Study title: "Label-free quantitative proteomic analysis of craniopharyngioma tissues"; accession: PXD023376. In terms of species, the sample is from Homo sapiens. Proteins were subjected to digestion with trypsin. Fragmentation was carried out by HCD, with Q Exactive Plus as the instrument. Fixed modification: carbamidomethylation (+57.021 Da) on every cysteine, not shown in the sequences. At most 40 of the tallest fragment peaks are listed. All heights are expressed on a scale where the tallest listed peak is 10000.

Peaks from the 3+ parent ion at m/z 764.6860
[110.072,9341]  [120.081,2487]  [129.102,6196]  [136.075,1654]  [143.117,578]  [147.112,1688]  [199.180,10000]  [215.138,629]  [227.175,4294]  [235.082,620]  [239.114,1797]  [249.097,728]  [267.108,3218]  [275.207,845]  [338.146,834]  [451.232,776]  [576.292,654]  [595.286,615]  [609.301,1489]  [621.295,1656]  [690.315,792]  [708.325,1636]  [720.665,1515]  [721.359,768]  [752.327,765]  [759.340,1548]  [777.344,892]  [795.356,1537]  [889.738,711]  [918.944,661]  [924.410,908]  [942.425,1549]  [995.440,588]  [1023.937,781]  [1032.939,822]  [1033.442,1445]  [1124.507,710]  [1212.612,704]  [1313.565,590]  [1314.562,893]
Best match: LLEGEDAHLSSSQ[Ammonia-loss]FSSGSQSSR
Reliability: 35%
Other candidates: anything else [65%]
Peak identities:
[110.072,9341][immonium H]  [120.081,2487][immonium F]  [129.102,6196][none]  [136.075,1654][none]  [143.117,578][none]  [147.112,1688][none]  [199.180,10000][a2]  [215.138,629][none]  [227.175,4294][b2]  [235.082,620][none]  [239.114,1797][none]  [249.097,728][none]  [267.108,3218][none]  [275.207,845][none]  [338.146,834][none]  [451.232,776][none]  [576.292,654][none]  [595.286,615][none]  [609.301,1489][none]  [621.295,1656][y6]  [690.315,792][y7-18]  [708.325,1636][y7]  [720.665,1515][none]  [721.359,768][none]  [752.327,765][none]  [759.340,1548][none]  [777.344,892][y8-18]  [795.356,1537][y8]  [889.738,711][none]  [918.944,661][none]  [924.410,908][y9-18]  [942.425,1549][y9]  [995.440,588][none]  [1023.937,781][none]  [1032.939,822][none]  [1033.442,1445][y20^2]  [1124.507,710][none]  [1212.612,704][none]  [1313.565,590][none]  [1314.562,893][y13]